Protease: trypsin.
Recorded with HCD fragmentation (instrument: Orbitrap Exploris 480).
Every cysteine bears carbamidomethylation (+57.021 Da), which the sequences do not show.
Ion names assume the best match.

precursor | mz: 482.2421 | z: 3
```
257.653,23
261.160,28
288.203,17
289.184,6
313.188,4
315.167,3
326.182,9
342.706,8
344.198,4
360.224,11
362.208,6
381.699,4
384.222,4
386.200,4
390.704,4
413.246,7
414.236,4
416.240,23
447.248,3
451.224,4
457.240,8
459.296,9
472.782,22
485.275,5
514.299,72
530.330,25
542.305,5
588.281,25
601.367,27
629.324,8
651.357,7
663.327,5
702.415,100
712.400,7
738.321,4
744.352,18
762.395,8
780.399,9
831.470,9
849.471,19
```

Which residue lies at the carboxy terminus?
Arginine (R)

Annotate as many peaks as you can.
288.203 y2 +LR; 514.299 y4 +PE; 257.653 y4++; 629.324 y5 +D; 315.167 y5++; 744.352 y6 +D; 457.240 b4; 588.281 b5 +M

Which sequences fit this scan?
NKVDMLDDPELR, probability 99%

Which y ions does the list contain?
y2, y4, y5 and y6.

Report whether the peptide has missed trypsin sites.
1, after K2.

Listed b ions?
b4 and b5.